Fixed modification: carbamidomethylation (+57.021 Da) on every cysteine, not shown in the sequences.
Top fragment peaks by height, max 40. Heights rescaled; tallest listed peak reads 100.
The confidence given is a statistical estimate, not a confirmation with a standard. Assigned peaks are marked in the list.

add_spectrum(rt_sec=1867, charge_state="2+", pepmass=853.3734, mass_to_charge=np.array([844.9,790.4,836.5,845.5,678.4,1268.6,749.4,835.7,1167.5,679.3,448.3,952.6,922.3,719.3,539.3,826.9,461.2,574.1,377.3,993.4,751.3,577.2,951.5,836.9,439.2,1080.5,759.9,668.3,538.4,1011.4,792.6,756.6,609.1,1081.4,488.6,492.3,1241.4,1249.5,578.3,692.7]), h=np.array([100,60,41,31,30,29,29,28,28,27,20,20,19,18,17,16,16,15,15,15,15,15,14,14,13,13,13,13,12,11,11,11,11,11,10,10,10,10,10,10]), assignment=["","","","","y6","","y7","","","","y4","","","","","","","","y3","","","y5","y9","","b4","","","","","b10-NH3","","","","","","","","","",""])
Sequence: STSYTSQTTATEASDR
Estimated probability: 0.90
Modified residues: none | Calculated mass: 1704.7439 Da | Backbone bonds with an ion: 7 of 15 | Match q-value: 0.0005 | Protein's organism: Prymnesium parvum | Measured neutral mass: 1704.732 Da | Order not shown by the fragments: S1-Y4, T5-Q7, S14-R16

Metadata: Organism: Prymnesium parvum. Recorded for this sample: strain: 12B1; material: lyophilized cell pellet; extract: tryptic peptides (urea/SDS lysate). Digest: trypsin. Recorded with CID fragmentation (instrument: Orbitrap Fusion). Fragment m/z values are accurate only to about 0.5.